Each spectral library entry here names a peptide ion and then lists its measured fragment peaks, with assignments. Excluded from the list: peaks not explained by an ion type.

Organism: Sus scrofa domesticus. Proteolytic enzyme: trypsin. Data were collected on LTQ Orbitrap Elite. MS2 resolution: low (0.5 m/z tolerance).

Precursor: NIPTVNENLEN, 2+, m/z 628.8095
732.4 10000 (y(6))
1124.6 6914 (b(10))
525.4 4197 (b(5))
489.4 2773 (y(4))
995.7 2656 (b(9))
768.4 2595 (b(7))
618.5 2076 (y(5))
1029.7 1638 (y(9))
715.3 1482 (y(6)-NH3)
882.4 1420 (b(8))
831.4 1372 (y(7))
600.4 808 (y(5)-H2O)
751.4 733 (b(7)-NH3)
1107.7 698 (b(10)-NH3)
714.5 674 (y(6)-H2O)
733.5 660 (y(6) isotope)
497.4 529 (a(5))
426.4 521 (b(4))
769.4 506 (b(7) isotope)
750.5 495 (b(7)-H2O)
Probability correct: 0.99

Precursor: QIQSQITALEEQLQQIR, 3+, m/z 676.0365
926.8 10000 (b(16)++)
544.4 5820 (y(4))
742.0 4570 (b(13)++)
416.3 3416 (y(3))
869.8 3071 (b(15)++)
657.4 2861 (y(5))
621.6 2021 (b(11)++)
917.5 1910 (b(16)-H2O++)
983.6 1841 (b(9))
785.5 1781 (y(6))
698.5 1587 (b(6))
545.4 1226 (y(4) isotope)
612.5 1181 (b(11)-H2O++)
733.1 1097 (b(13)-H2O++)
288.3 1039 (y(2))
492.3 1037 (b(9)++)
1112.7 916 (b(10))
721.5 888 (y(12)++)
585.4 840 (b(5))
699.3 819 (b(6) isotope)
417.3 774 (y(3) isotope)
426.8 734 (b(8)-H2O++)
1113.8 730 (b(10) isotope)
984.7 728 (b(9) isotope)
Probability correct: 0.99